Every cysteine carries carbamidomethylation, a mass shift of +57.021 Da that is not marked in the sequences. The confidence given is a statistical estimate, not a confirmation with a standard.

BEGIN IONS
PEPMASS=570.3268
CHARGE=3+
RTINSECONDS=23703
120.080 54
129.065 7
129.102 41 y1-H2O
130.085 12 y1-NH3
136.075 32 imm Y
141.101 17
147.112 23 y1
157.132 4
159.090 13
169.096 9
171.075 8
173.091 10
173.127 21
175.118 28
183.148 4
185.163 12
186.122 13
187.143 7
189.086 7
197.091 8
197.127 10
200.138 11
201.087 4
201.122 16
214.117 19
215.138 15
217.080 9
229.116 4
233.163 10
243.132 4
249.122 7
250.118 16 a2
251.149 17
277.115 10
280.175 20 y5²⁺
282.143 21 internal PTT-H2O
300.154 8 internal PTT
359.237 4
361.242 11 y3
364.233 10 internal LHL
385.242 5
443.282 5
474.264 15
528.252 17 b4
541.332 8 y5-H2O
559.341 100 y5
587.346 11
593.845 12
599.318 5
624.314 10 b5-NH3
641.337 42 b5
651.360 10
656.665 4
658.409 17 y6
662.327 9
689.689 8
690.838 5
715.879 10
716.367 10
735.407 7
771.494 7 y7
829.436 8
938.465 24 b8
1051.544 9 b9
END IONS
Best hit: NYLHLPAEIVPTTLK
Confidence: almost certain
Calculated mass: 1707.9560 Da; Mass error: +1.5 ppm; Share of listed intensity explained: 47%; Cleavages seen: 7 of 14; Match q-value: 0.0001; Protein: Plectin/eS10 N-terminal domain-containing protein (TRIADDRAFT_36386, B3S5Q3); Measured neutral mass: 1707.959 Da; Stretches of unproven order: N1-H4, P6-E8, P11-T12, T13-L14

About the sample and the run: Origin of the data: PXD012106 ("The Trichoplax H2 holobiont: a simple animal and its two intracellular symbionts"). The sample material stems from Trichoplax sp. H2. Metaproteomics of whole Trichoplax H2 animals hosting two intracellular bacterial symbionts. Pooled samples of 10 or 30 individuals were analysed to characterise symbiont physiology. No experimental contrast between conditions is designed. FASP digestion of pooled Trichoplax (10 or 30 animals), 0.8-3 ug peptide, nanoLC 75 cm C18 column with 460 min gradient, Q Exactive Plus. Experimental condition: material: whole animals. Peptides were produced with trypsin as the protease. Which fragmentation method? HCD.